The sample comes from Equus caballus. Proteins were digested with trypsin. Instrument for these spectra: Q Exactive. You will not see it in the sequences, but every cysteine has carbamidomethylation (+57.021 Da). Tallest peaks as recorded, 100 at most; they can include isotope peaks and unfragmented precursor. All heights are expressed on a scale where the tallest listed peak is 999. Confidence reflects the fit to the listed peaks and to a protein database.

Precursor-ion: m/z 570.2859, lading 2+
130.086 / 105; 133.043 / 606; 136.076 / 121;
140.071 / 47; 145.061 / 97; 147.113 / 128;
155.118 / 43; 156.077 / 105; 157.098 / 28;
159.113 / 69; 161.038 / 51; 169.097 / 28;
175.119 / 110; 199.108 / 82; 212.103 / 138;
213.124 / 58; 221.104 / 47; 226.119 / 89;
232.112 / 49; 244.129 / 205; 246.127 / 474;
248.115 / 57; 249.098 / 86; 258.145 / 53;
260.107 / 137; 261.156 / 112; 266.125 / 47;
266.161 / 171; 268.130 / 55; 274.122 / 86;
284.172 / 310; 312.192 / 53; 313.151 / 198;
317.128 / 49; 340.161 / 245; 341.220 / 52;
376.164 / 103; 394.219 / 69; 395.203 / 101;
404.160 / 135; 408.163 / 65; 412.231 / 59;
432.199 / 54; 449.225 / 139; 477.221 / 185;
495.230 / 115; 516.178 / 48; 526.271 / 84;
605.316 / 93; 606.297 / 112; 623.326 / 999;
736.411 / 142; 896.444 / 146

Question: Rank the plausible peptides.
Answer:
1. SGVCIPNQHK: near certain

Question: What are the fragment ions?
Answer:
ion	m/z
y1-17	130.086
imm(C(cam))	133.043
b2	145.061
y1	147.113
b3-18	226.119
b3	244.129
y2-18	266.161
y2	284.172
int. GVC	317.128
int. PNQ	340.161
a4	376.164
y3-18	394.219
y3-17	395.203
b4	404.160
y3	412.231
int. PNQH	477.221
y4	526.271
y5-17	606.297
y5	623.326
y6	736.411
y7	896.444

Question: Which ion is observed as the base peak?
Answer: Peak m/z 623.326 -> y5: the last 5 residues (PNQHK), charge 1+.

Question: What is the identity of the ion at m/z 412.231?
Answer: It is y3 at m/z 412.231: the last 3 residues (QHK), charge 1+.

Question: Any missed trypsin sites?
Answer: The peptide contains none.